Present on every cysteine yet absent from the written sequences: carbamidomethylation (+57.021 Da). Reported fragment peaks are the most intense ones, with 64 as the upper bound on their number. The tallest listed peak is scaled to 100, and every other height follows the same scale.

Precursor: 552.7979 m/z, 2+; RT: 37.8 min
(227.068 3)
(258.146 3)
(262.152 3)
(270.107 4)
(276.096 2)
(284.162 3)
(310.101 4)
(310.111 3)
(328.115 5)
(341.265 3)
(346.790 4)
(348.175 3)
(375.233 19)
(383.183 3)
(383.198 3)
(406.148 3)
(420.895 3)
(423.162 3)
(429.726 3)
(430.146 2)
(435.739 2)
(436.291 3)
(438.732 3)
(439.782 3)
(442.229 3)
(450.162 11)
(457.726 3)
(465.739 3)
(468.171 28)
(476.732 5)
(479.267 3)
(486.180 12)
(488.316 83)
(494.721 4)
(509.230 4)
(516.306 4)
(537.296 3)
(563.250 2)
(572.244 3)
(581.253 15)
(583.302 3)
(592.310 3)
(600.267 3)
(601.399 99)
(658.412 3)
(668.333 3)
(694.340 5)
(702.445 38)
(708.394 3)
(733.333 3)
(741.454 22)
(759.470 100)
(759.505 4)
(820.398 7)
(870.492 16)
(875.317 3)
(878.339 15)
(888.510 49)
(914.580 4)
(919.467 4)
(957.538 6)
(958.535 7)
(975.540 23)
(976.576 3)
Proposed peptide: ESEGTLLLSR 0.99
Modified residues: none
Elemental formula: C46H81N13O18
Backbone bonds with an ion: 8 of 9
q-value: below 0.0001
Observed mass: 1103.581 Da
Fragment assignments: 262.152 -> y2; 328.115 -> b3-18; 375.233 -> y3; 479.267 -> y9-18^2; 486.180 -> b5-18; 488.316 -> y4; 601.399 -> y5; 702.445 -> y6; 741.454 -> y7-18; 759.470 -> y7; 870.492 -> y8-18; 888.510 -> y8; 957.538 -> y9-18; 975.540 -> y9

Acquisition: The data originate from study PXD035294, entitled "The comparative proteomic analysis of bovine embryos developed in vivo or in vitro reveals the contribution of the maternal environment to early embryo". This sample is of Bos taurus origin. The sample: material: pool of 4 embryos; time: 4-6 cell stage. For digestion, trypsin was used. The spectra were recorded on timsTOF.